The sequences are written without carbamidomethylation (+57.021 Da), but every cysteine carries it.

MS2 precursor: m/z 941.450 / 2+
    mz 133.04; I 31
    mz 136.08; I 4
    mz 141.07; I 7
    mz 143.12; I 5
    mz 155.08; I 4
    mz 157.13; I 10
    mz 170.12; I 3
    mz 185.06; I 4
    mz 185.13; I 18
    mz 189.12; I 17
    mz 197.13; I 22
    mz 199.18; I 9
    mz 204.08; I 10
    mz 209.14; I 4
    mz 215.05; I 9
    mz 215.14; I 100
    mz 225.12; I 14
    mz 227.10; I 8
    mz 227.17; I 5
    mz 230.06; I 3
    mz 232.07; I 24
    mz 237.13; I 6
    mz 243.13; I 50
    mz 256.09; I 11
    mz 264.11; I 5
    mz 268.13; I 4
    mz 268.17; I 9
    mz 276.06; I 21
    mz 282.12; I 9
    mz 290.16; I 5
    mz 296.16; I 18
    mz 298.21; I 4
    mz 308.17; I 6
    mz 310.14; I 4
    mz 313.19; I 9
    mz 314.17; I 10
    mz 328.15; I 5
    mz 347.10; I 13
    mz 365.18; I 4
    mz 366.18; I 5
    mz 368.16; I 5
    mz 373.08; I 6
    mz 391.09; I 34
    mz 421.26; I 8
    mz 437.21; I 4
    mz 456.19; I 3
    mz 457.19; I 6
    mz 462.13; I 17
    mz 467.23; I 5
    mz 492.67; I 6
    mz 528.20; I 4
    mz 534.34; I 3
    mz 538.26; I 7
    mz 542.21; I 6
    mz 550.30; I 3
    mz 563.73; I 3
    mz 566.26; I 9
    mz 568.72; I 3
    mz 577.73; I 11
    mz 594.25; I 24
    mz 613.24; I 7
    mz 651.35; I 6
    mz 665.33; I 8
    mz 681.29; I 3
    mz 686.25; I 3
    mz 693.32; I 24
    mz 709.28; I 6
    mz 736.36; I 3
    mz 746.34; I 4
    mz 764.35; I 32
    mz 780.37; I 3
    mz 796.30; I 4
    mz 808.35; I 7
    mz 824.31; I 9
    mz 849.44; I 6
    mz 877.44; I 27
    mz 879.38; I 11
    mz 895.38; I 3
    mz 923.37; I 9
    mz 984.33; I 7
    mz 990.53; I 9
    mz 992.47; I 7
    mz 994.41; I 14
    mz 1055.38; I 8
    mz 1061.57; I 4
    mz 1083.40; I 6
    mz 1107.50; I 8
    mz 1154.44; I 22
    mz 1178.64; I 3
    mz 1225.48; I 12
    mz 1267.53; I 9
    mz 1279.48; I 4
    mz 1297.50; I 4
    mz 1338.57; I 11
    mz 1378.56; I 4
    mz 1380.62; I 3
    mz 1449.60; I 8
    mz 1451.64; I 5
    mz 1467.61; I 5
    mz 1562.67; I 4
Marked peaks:
mz,ion
189.12,y2
1178.64,y11
243.13,b2
314.17,b3
1297.50,b11
1467.61,b13
225.12,b2-H2O
296.16,b3-H2O
456.19,b4-H2O
686.25,b6-H2O
1279.48,b11-H2O
1378.56,b12-H2O
1449.60,b13-H2O
1562.67,b14-H2O
215.14,a2
298.21,ALI internal
308.17,HVA internal
310.14,PET-H2O internal
328.15,PET internal
347.10,ACD internal
366.18,EHV internal
368.16,TEH internal
391.09,CDD internal
421.26,HVAL internal
437.21,EHVA internal
457.19,PETE internal
462.13,ACDD internal
467.23,TEHV internal
594.25,PETEH internal
693.32,PETEHV internal
133.04,C(cam) immonium
Likeliest peptide: ELACDDPETEHVALIAV (85%)
Formula: C80H128N20O30S; Bonds covered: 6 of 16; Protein match: Alpha-2-HS-glycoprotein (Ahsg, P24090); Residues: 29-45; Precursor neutral mass: 1880.885 Da; Termini: one end was not made by the enzyme

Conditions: Organism of origin: Rattus rattus. Sample details: material: limb bone; extract: acid-insoluble guanidine hydrochloride extract. Proteins were subjected to digestion with trypsin. Spectrometer: Q Exactive HF.